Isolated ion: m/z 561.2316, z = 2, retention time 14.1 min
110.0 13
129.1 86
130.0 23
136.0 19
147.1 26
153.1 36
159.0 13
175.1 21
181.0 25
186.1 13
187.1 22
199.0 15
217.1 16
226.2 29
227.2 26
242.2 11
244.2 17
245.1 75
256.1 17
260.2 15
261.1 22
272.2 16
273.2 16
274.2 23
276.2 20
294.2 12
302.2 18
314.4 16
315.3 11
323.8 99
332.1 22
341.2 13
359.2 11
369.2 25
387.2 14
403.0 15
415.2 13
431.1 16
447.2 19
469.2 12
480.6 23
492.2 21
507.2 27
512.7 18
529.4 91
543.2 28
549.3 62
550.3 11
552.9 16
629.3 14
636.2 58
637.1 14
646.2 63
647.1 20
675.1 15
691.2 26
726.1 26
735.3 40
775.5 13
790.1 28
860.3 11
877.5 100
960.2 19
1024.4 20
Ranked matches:
1) PM(ox)WEDDANK, 99%
Molecular formula: C47H68N12O18S; Monoisotopic mass: 1120.4495 Da; Precursor mass error: -0.8 ppm; Matched intensity: 30%; Cleavages seen: 7 of 8; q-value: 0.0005; Source protein: Eukaryotic translation initiation factor 4E type 2 (EIF4E2, O60573); Location: 122-130; Species: Homo sapiens; Residues the ladder does not order: E4-D5
Peak annotations:
y7	877.5
y1-H2O	129.1
b2	245.1
b6	790.1
y6	691.2
y1	147.1
y3	332.1
y2	261.1
y8	1024.4
y4	447.2
y8++	512.7
b3	431.1
a2	217.1
b5	675.1
imm(W)	159.0

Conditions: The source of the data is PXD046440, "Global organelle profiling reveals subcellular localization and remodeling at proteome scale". Organisms in this study: Homo sapiens and Human coronavirus OC43. The study maps the subcellular location of human proteins by immuno-capture of organelles and subcellular structures from HEK293 cells carrying CRISPR-introduced endogenous tags, followed by mass spectrometry. It also profiles how protein localization changes after infection with coronavirus OC43. A centrifugation-based nuclear/organelle/cytosol fractionation complements the immunoprecipitations. Experimental condition: strain: HEK293; material: cells. Cleaved with trypsin. Spectra were recorded on Orbitrap Fusion Lumos using HCD fragmentation. Low-resolution MS/MS; allow 0.5 m/z on fragment masses.